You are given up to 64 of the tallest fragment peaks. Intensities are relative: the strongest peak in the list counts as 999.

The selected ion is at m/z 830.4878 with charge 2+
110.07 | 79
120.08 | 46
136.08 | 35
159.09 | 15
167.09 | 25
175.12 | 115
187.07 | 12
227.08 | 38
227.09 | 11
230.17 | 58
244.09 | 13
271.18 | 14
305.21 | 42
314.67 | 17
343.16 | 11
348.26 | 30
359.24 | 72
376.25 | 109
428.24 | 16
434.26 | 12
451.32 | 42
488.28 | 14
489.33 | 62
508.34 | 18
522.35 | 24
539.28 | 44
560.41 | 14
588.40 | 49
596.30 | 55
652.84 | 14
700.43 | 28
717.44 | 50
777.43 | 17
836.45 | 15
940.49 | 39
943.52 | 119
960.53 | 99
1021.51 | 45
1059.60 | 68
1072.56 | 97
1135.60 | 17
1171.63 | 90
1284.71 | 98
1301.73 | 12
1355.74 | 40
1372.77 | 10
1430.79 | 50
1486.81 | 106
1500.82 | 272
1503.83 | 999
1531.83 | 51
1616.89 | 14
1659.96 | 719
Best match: [TMTpro]-ALVEGGEVIEALR
P(correct): 99%
Monoisotopic mass: 1658.9528 Da; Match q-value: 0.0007; Observed mass: 1658.961 Da
Explained peaks:
y1 175.12
internal EGG 244.09
y2-NH3 271.18
whole tag 305.21
internal VEGG 343.16
a1 348.26
y3 359.24
b1 376.25
y4 488.28
b2 489.33
a3 560.41
b3 588.40
y6 700.43
b4 717.44
y9 943.52
b7 960.53
b8 1059.60
y10 1072.56
y11 1171.63
y12 1284.71
b10 1301.73
b11 1372.77
parent 1659.96

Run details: The sample was digested using trypsin. The measurements were made on Orbitrap Exploris 480. Fragment peaks have been charge-reduced to 1+ wherever their charge could be determined.